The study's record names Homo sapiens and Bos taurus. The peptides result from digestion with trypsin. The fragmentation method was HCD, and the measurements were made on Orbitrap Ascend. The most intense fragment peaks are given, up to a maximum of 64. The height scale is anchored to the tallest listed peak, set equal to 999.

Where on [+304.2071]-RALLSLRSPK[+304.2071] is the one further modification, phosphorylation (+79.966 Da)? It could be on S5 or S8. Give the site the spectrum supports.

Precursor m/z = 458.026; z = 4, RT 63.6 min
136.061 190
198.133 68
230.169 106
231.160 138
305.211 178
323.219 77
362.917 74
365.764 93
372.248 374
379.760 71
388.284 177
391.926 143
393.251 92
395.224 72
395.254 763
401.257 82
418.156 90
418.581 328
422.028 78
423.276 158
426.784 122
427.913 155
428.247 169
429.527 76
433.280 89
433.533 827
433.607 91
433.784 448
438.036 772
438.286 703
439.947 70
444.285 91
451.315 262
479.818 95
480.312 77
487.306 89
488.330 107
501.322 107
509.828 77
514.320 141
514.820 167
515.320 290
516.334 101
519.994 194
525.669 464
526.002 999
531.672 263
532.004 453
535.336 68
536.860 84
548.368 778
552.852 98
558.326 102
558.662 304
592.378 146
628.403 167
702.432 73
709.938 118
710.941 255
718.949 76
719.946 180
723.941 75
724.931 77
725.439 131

Judged by b7+++ at 372.248, b5++ at 423.276 and b6++ at 479.818, the fit is to S8 and not to S5. [+304.2071]-RALLSLRS[+79.9663]PK[+304.2071], modified at S8.

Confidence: confident
Ions assigned: {"451.315": "y1", "548.368": "y2", "231.160": "b1++", "323.219": "b3++", "379.760": "b4++", "423.276": "b5++", "479.818": "b6++", "372.248": "b7+++", "427.913": "b8+++", "487.306": "y6-H3PO4++", "515.320": "b2-NH3", "628.403": "b3-NH3", "592.378": "b8-H3PO4++", "433.533": "precursor-H3PO4++++", "305.211": "cleaved tag", "428.247": "b8+++ iso1", "433.784": "precursor-H3PO4++++ iso1"}